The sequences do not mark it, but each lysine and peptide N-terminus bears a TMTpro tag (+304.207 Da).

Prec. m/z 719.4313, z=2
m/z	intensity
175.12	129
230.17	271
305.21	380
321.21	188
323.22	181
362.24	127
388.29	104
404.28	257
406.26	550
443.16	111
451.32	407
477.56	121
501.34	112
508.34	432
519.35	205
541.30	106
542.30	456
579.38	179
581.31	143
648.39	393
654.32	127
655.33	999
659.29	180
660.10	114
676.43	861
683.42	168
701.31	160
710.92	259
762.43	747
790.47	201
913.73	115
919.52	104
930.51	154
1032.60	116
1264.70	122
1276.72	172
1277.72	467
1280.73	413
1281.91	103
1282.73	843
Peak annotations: 305.21: cleaved tag, 406.26: b1, 451.32: y1, 501.34: b2-H2O, 508.34: y2, 519.35: b2, 579.38: y3, 648.39: b3, 676.43: y4, 710.92: prec-NH3++, 762.43: b4, 790.47: y5, 919.52: y6, 930.51: b6, 1032.60: y7
Top candidate: TIENPAGK
Assignment confidence: secure
Competing matches: -
PTMs: only the fixed ones
Molecular formula: C51[13C]14H110N12[15N]4O19
Theoretical neutral mass: 1436.8484 Da
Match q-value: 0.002
Species: Mus musculus
Termini: one end was not made by the enzyme
Stretches of unproven order: none

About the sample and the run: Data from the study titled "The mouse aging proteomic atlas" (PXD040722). Species of origin: Mus musculus. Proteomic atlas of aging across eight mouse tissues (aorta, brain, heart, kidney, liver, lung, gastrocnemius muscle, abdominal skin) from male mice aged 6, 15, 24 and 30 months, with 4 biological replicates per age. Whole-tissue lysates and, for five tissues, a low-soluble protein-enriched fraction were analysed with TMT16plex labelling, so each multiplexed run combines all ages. Recorded for this sample: strain: C57BL/6J; genotype: wild type; mixed in run: ages 6, 15, 24 and 30 months. Proteins were cut into peptides with trypsin. Acquisition was done on Orbitrap Fusion Lumos.